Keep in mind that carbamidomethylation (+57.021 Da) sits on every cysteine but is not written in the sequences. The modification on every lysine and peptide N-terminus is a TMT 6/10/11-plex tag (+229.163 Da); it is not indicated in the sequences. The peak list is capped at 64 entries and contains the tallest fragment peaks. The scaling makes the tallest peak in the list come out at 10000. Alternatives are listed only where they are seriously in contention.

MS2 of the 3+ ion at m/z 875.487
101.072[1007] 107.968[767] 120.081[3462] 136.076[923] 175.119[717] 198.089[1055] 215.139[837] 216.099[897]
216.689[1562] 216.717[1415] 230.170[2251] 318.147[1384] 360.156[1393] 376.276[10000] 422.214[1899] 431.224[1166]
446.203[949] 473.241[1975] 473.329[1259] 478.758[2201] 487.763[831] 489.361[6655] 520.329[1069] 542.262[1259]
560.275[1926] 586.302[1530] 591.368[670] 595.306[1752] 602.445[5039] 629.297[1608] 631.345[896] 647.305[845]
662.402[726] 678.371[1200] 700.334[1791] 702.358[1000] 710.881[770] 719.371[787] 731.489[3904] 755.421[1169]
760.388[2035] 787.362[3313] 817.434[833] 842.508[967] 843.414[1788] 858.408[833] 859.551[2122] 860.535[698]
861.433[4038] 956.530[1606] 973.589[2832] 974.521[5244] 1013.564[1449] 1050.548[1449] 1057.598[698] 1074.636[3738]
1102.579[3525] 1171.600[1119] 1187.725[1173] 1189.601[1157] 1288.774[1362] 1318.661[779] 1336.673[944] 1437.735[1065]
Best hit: CLQETIQSFTLTNQELLK
Match probability: 99%
Not ruled out: none close
Modified residues: only the fixed ones; Calculated mass: 2623.4297 Da; Protein match: Transmembrane protein 214 (Tmem214, A1L1L2); Organism: Rattus norvegicus; Measured neutral mass: 2623.439 Da; Stretches of unproven order: C1-Q3
Matched peaks: {"376.276": "y1", "489.361": "y2", "602.445": "y3", "731.489": "y4", "859.551": "y5", "973.589": "y6", "1074.636": "y7", "1187.725": "y8", "1288.774": "y9", "631.345": "b3", "760.388": "b4", "861.433": "b5", "974.521": "b6", "1102.579": "b7", "1189.601": "b8", "1336.673": "b9", "1437.735": "b10", "1171.600": "b8-H2O", "1318.661": "b9-H2O", "198.089": "internal QS-H2O", "215.139": "internal TI", "216.099": "internal QS", "101.072": "immonium Q", "120.081": "immonium F", "230.170": "cleaved tag"}

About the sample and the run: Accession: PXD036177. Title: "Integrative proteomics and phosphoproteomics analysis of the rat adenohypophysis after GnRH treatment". The analysed material came from Rattus norvegicus. Sample conditions: material: adenohypophysis; multiplexed conditions: negative control and GnRH (gonadorelin) treated. Digested with trypsin. Tandem mass spectra were obtained on Q Exactive HF by means of HCD fragmentation.